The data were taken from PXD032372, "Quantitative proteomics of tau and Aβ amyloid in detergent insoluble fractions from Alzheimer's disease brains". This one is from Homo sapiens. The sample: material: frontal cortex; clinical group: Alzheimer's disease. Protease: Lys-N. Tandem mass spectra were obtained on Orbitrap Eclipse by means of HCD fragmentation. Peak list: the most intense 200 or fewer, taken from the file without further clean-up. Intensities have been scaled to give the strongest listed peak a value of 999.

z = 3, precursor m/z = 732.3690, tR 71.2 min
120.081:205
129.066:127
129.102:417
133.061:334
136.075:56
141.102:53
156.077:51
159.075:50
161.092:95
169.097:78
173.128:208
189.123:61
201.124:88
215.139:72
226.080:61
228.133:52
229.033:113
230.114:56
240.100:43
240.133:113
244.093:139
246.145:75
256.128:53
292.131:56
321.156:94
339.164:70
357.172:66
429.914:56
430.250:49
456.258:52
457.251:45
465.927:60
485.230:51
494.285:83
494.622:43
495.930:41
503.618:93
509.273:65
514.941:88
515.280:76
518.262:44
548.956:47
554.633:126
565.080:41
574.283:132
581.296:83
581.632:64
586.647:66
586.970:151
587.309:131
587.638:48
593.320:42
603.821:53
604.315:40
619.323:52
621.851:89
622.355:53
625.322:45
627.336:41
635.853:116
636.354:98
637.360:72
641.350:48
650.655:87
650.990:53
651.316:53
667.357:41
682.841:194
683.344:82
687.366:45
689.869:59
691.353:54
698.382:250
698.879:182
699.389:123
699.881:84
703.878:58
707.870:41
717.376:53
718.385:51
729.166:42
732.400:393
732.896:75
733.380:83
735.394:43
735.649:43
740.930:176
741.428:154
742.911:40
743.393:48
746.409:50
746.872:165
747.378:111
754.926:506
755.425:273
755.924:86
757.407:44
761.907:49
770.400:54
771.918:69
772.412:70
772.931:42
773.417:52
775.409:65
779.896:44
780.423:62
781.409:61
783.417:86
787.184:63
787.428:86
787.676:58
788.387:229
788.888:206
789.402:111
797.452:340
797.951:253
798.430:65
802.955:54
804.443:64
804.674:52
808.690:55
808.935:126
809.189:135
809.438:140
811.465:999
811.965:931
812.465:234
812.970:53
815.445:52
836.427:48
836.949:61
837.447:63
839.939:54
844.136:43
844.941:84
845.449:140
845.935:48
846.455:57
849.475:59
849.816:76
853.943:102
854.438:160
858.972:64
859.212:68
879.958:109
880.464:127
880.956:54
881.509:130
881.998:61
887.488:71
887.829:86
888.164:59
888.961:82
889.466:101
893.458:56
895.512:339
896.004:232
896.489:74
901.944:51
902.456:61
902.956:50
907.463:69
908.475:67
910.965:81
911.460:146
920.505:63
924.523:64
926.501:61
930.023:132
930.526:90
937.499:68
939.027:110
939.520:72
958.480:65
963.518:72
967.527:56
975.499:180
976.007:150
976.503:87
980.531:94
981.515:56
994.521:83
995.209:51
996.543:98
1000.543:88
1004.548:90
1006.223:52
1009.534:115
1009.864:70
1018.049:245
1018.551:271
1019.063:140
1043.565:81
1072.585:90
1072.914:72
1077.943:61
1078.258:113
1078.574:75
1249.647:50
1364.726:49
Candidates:
  KEENVGLHQTLDQTLNELN (confidence 0.90)
Error: -0.6 ppm | Explained intensity: 16% | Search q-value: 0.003 | Measured neutral mass: 2194.085 Da | Cleavage: one end was not made by the enzyme | Stretches of unproven order: K1-L7, T10-L11, T14-L15
Fragment assignments: 133.061 -> y1 | 246.145 -> y2 | 770.400 -> b7 | 907.463 -> b8 | 518.262 -> b9++ | 1249.647 -> b11 | 625.322 -> b11++ | 682.841 -> b12++ | 746.872 -> b13++ | 853.943 -> b15++ | 910.965 -> b16++ | 975.499 -> b17++ | 228.133 -> y2-H2O | 357.172 -> y3-H2O | 789.402 -> y14-H2O++ | 240.133 -> b2-H2O | 889.466 -> b8-H2O | 788.387 -> b14-H2O++ | 844.941 -> b15-H2O++ | 901.944 -> b16-H2O++ | 902.456 -> b16-NH3++ | 683.344 -> b12++ iso1 | 747.378 -> b13++ iso1 | 788.888 -> b14-H2O++ iso1 | 845.449 -> b15-H2O++ iso1 | 854.438 -> b15++ iso1 | 902.956 -> b16-NH3++ iso1 | 911.460 -> b16++ iso1 | 976.007 -> b17++ iso1 | 976.503 -> b17++ iso2